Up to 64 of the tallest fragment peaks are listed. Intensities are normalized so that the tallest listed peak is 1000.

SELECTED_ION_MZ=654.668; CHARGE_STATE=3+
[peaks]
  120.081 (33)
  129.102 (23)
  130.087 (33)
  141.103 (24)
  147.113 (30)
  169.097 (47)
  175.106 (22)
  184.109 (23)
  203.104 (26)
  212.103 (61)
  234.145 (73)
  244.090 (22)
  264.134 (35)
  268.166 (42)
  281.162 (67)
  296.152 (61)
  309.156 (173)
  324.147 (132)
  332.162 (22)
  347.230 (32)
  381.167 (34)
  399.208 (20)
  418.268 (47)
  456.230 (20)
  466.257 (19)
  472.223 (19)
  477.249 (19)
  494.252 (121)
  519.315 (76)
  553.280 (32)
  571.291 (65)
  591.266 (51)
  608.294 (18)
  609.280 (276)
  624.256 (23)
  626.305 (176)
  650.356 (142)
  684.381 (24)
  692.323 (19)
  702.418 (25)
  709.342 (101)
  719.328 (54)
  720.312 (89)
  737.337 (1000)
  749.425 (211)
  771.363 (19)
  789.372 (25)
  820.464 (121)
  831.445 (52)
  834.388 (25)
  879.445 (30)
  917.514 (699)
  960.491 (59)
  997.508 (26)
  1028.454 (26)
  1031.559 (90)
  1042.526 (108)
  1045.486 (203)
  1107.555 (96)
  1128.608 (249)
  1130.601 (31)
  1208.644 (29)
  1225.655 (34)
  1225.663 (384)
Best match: HWGIDQPPNPAVMTALSK 99%
Modifications: none | Calculated mass: 1960.9829 Da | Matched intensity: 83% | Bond coverage: 16 of 17 | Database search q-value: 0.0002 | From protein: 60 kDa SS-A/Ro ribonucleoprotein homolog (LOC113494479, A0A7E5VK22) | Residues: 361-378 | Observed mass: 1960.982 Da
Peak identities: 147.113 (y1) | 234.145 (y2) | 347.230 (y3) | 418.268 (y4) | 519.315 (y5) | 650.356 (y6) | 749.425 (y7) | 820.464 (y8) | 917.514 (y9) | 1031.559 (y10) | 1128.608 (y11) | 1225.663 (y12) | 324.147 (b2) | 381.167 (b3) | 494.252 (b4) | 609.280 (b5) | 737.337 (b6) | 834.388 (b7) | 1045.486 (b9) | 129.102 (y1-H2O) | 130.087 (y1-NH3) | 1208.644 (y12-NH3) | 591.266 (b5-H2O) | 719.328 (b6-H2O) | 720.312 (b6-NH3) | 1028.454 (b9-NH3) | 296.152 (a2) | 466.257 (a4) | 709.342 (a6) | 141.103 (internal PA-CO) | 169.097 (internal PA) | 184.109 (internal PN-CO) | 212.103 (internal PN) | 268.166 (internal PAV) | 309.156 (internal PPN) | 332.162 (internal VMT) | 399.208 (internal PAVM) | 472.223 (internal WGID) | 477.249 (internal PPNPA) | 571.291 (internal PAVMTA)

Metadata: Species listed for the study: Spodoptera frugiperda and Trichoplusia ni. Sample conditions: strain: High Five; material: cells; extract: tryptic peptides, high pH reversed-phase prefractionated; method: MaxQuant Andromeda peak list, HCD FTMS. Enzymatic digestion was performed using trypsin. Fragments with a clear isotope pattern were recalculated as singly charged ions.